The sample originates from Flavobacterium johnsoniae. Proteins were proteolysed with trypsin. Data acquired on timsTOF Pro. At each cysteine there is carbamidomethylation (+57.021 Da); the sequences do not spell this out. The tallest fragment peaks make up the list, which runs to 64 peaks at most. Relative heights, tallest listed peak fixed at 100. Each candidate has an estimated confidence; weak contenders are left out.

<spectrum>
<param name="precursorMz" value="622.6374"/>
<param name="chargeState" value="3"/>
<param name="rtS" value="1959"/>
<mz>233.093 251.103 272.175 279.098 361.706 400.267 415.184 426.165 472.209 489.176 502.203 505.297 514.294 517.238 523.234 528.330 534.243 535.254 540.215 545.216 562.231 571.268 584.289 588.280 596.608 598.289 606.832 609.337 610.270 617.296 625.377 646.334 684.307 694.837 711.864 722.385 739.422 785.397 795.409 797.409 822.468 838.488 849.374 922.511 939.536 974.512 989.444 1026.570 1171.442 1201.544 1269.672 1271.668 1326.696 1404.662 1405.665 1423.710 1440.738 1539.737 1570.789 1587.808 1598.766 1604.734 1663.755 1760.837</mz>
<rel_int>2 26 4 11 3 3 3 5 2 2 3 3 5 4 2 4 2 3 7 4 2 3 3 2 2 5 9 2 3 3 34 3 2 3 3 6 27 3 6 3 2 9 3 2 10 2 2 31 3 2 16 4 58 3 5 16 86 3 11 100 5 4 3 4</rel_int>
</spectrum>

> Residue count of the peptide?
A total of 16 residues.

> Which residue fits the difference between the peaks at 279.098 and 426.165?
Here the gap is 147.067, a match for phenylalanine (F) with its residue mass of 147.068.

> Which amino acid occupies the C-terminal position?
The residue is arginine (R).

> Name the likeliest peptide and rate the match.
1. DYFNGGWSTVNPQKPR (prob. 99%)

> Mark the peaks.
251.103 is a2, 272.175 is y2, 279.098 is b2, 361.706 is y6-17^2, 400.267 is y3, 426.165 is b3, 528.330 is y4, 540.215 is b4, 606.832 is y10^2, 625.377 is y5, 711.864 is y13-18^2, 722.385 is y6-17, 739.422 is y6, 785.397 is y14-18^2, 838.488 is y7, 922.511 is y8-17, 939.536 is y8, 1026.570 is y9, 1269.672 is y11, 1326.696 is y12, 1423.710 is y13-17, 1440.738 is y13, 1570.789 is y14-17, 1587.808 is y14

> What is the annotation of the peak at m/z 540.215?
The ion at m/z 540.215 is b4, corresponding to the first 4 residues (DYFN), charge 1+.

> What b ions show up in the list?
b2, b3 and b4.